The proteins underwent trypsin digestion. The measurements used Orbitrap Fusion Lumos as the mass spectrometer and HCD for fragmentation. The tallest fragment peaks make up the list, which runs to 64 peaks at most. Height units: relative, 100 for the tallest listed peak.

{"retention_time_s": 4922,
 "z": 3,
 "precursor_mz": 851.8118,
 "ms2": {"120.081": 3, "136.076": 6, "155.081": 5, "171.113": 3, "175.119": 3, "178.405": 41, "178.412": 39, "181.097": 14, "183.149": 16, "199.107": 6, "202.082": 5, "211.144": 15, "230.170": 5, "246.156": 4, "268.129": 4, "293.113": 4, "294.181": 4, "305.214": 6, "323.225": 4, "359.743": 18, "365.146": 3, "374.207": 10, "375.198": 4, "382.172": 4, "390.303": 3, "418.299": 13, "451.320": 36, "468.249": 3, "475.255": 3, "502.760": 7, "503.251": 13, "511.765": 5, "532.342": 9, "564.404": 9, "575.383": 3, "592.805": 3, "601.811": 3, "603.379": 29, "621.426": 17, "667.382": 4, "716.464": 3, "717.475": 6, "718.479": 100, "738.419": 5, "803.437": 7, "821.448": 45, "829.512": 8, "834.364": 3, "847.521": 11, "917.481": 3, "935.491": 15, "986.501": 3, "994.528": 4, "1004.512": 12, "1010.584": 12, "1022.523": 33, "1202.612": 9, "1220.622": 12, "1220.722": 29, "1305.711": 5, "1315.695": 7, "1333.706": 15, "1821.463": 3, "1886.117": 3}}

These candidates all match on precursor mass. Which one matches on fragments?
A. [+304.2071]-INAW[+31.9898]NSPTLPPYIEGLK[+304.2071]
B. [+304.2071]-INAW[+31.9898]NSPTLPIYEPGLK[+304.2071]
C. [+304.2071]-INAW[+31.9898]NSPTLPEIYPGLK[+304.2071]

B

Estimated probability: 90%
Assigned peaks:
m/z 718.479: y4
m/z 821.448: b4
m/z 451.320: y1
m/z 1022.523: b6
m/z 603.379: b3
m/z 1220.722: y8
m/z 359.743: y4++
m/z 621.426: y3
m/z 183.149: int(LP-CO)
m/z 935.491: b5
m/z 1333.706: b9
m/z 211.144: int(LP)
m/z 181.097: int(PT-H2O)
m/z 418.299: b1
m/z 503.251: int(PIYE)
m/z 1220.622: b8
m/z 1004.512: b6-H2O
m/z 1010.584: y6
m/z 847.521: y5
m/z 374.207: int(PIY)
m/z 1202.612: b8-H2O
m/z 532.342: b2
m/z 564.404: y2
m/z 829.512: y5-H2O
m/z 803.437: b4-H2O
m/z 1315.695: b9-H2O
m/z 305.214: cleaved tag
m/z 199.107: int(PT)
m/z 136.076: imm(Y)
m/z 155.081: int(PG)
m/z 202.082: int(NS)
m/z 1305.711: a9
m/z 293.113: int(YE)
m/z 994.528: a6
m/z 917.481: b5-H2O
m/z 575.383: a3
m/z 390.303: a1
m/z 171.113: int(GL)